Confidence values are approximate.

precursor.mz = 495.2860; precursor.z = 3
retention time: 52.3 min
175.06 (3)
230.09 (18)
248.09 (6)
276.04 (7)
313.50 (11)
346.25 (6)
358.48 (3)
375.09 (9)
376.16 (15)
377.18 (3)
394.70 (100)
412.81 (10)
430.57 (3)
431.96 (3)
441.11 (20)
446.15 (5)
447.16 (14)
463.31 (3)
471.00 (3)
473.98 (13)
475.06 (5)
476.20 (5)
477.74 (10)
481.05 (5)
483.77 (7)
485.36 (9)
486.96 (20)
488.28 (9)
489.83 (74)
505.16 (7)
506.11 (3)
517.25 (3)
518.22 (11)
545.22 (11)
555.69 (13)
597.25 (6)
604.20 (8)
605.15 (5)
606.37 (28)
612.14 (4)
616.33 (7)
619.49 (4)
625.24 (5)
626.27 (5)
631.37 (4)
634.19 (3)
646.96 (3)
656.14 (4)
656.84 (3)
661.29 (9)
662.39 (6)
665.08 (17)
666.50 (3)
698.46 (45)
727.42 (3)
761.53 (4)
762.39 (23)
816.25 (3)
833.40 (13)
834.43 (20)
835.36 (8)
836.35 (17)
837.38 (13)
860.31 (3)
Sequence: (tmt)-SSTVGPTHLLSR
Estimated confidence: strong
Calculated mass: 1482.8357 Da; Intensity explained: 14%; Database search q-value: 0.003; From protein: Rab11 family-interacting protein 2 (Rab11fip2, G3XA57); Taxon: Mus musculus; Precursor neutral mass: 1482.836 Da; Order taken from the database: S1-T3, P6-T7, L10-S11
Matched peaks: 175.06 -> y1 | 375.09 -> y3 | 376.16 -> a2 | 441.11 -> y8++ | 488.28 -> y4 | 505.16 -> b3 | 506.11 -> b3 isotope | 555.69 -> b9++ | 604.20 -> b4 | 625.24 -> y5 | 661.29 -> b5

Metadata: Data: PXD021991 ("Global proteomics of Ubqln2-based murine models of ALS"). Species in the dataset: Homo sapiens and Mus musculus. Urea lysis, reduction/alkylation, methanol-chloroform precipitation, LysC/trypsin digestion, TMT10-plex labelling, basic-pH reversed-phase fractionation (12 fractions), nanoLC C18 with SPS-MS3 on an Orbitrap Fusion. Recorded for this sample: material: hippocampus; tmt channels: Ubqln2 knockout and wild type littermates mixed; method: TMT10-plex SPS-MS3, Orbitrap Fusion; fraction: 7. The peptides come from proteins digested with trypsin. The experiment used CID for fragmentation. MS2 resolution: low (0.5 m/z tolerance).